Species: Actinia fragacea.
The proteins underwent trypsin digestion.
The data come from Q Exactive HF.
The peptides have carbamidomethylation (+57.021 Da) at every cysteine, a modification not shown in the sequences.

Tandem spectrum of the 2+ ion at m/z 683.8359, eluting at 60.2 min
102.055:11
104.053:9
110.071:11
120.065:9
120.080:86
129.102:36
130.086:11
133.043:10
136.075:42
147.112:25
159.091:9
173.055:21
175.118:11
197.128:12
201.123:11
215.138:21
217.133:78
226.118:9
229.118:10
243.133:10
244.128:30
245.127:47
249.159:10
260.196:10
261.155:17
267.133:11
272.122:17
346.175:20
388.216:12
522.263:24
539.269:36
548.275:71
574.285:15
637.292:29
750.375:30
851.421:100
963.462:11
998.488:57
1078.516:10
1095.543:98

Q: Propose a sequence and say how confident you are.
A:
- DGVPFTLDNFNK, probability 99%

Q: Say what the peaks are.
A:
ion	m/z
Imm-F	120.080
y1-H2O	129.102
y1-NH3	130.086
y1	147.112
b2	173.055
internal VP	197.128
internal LD-CO	201.123
internal TL	215.138
internal PF-CO	217.133
internal LD	229.118
a3	244.128
internal PF	245.127
y2	261.155
b3	272.122
internal PFT	346.175
y4	522.263
y9-H2O++	539.269
y9++	548.275
internal PFTLD	574.285
y5	637.292
y6	750.375
y7	851.421
y8	998.488
y9-NH3	1078.516
y9	1095.543

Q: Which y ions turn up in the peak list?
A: y1, y2, y4, y5, y6, y7, y8 and y9.

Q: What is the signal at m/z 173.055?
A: Ion b2 is the peak at m/z 173.055: the first 2 residues (DG), charge 1+.